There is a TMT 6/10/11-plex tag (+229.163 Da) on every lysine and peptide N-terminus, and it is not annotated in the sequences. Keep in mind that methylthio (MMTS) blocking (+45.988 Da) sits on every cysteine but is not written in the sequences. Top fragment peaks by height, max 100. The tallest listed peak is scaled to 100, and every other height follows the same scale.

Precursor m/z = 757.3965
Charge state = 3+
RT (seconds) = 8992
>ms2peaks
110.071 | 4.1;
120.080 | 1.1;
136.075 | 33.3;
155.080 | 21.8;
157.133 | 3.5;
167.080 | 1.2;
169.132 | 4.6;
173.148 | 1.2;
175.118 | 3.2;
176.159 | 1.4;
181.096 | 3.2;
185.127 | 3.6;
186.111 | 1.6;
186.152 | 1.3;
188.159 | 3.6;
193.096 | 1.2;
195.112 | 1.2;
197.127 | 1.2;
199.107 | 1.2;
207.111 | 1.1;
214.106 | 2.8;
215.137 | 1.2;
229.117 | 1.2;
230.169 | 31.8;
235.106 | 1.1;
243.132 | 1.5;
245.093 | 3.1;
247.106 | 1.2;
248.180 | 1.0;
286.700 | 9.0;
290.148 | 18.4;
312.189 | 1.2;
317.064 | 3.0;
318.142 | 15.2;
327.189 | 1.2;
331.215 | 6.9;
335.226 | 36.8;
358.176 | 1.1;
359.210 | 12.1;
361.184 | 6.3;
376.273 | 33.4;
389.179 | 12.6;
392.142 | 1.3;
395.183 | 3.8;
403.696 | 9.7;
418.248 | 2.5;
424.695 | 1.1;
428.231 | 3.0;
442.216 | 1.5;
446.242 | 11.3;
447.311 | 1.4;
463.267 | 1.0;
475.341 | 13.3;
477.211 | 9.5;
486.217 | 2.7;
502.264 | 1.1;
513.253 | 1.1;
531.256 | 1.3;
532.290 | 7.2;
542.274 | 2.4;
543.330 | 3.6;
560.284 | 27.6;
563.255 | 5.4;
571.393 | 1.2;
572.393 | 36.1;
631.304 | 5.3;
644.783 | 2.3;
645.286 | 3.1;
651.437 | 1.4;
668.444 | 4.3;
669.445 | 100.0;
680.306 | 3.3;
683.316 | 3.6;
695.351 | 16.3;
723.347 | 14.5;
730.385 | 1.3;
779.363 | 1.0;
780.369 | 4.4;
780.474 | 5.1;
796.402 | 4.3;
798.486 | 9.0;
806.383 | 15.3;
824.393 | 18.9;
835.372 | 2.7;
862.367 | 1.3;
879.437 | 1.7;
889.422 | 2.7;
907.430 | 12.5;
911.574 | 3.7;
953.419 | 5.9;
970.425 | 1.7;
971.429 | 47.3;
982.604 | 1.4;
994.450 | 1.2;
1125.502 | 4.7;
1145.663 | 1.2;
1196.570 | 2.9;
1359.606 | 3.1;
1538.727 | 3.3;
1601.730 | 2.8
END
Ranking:
#1 ESNYTM[+15.9949]PGYALEPPVK [confident]
Mods: oxidation on M6; Molecular formula: C97[13C]8H162N20[15N]2O31S; Precursor mass error: -1.3 ppm; Intensity explained: 81%; Bond coverage: 14 of 15; From protein: Deaminated glutathione amidase (Nit1, Q7TQ94); Location: 178-193; Organism: Rattus norvegicus
Annotated peaks: immonium Y 136.08 | internal PG 155.08 | internal AL-CO 157.13 | internal PV-CO 169.13 | internal AL 185.13 | internal PP 195.11 | internal PV 197.13 | internal YA-CO 207.11 | internal LE-CO 215.14 | cleaved tag 230.17 | internal YA 235.11 | internal LE 243.13 | internal M[+15.9949]P 245.09 | y3^2 286.70 | internal PGY 318.14 | a1 331.22 | y4^2 335.23 | b1 359.21 | y1 376.27 | internal PGYA 389.18 | a2 418.25 | b2-H2O 428.23 | b2 446.24 | y2 475.34 | internal PGYAL 502.26 | a3 532.29 | b3-H2O 542.27 | b3 560.28 | y3 572.39 | internal PGYALE 631.30 | y4-H2O 651.44 | y4 669.45 | a4 695.35 | b4 723.35 | y5-H2O 780.47 | a5 796.40 | y5 798.49 | b5-H2O 806.38 | b5 824.39 | b6-CH4SO 907.43 | y6 911.57 | b6-H2O 953.42 | b6 971.43 | y7 982.60 | b8 1125.50 | y8 1145.66 | b10 1359.61 | b12 1601.73

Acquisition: Organisms in this study: Mus musculus and Rattus norvegicus. The proteins had been digested by trypsin. Note that the instrument was Q Exactive HF.